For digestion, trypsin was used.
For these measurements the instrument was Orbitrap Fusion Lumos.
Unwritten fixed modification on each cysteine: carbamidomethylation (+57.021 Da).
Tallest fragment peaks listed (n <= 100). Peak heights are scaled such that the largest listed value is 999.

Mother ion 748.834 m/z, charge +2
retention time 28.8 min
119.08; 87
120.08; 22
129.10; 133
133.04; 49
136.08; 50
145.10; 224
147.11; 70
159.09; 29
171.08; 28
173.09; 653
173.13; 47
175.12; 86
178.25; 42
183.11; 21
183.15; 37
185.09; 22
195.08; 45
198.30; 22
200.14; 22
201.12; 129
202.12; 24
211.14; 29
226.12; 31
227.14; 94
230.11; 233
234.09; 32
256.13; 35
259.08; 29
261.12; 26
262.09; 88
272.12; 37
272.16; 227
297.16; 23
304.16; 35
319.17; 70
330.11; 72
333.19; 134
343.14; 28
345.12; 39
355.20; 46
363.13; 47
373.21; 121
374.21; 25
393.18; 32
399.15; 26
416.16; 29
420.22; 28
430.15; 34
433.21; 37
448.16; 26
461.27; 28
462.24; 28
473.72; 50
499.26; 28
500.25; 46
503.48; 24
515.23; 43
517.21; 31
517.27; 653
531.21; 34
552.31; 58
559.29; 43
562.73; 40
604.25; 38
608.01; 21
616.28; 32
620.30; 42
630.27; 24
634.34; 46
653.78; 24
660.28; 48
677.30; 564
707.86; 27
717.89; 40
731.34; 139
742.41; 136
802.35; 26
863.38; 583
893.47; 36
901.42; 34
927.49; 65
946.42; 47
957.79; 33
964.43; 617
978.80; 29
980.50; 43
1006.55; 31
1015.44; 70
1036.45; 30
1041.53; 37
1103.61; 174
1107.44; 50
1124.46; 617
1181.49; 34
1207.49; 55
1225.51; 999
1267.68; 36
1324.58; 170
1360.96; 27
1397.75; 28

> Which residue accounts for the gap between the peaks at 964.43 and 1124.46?
The observed gap, 160.03, agrees with the residue mass of cysteine (C) with carbamidomethylation, 160.03.

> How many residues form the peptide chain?
The peptide is 13 residues long.

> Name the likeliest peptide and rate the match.
#1 TAVTCTWCPTGSR - 0.99

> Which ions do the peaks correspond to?
133.04 (immonium C(cam)), 145.10 (a2), 159.09 (immonium W), 173.09 (b2), 173.13 (int(VT-CO)), 175.12 (y1), 183.11 (int(VT-H2O)), 201.12 (int(VT)), 234.09 (int(TC-CO)), 256.13 (int(PTG)), 262.09 (int(TC)), 272.16 (b3), 319.17 (y3), 345.12 (int(TCT-H2O)), 355.20 (b4-H2O), 363.13 (int(TCT)), 373.21 (b4), 416.16 (int(CPTG)), 420.22 (y4), 430.15 (int(CTW-H2O)), 448.16 (int(CTW)), 473.72 (y8-H2O++), 499.26 (y5-H2O), 500.25 (y5-NH3), 515.23 (b5-H2O), 517.27 (y5), 562.73 (y9++), 604.25 (y10-H2O++), 616.28 (b6-H2O), 653.78 (y11-H2O++), 660.28 (y6-NH3), 677.30 (y6), 802.35 (b7-H2O), 863.38 (y7), 946.42 (y8-H2O), 964.43 (y8), 1107.44 (y9-NH3), 1124.46 (y9), 1207.49 (y10-H2O), 1225.51 (y10), 1324.58 (y11)

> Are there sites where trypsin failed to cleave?
Missed cleavages: none.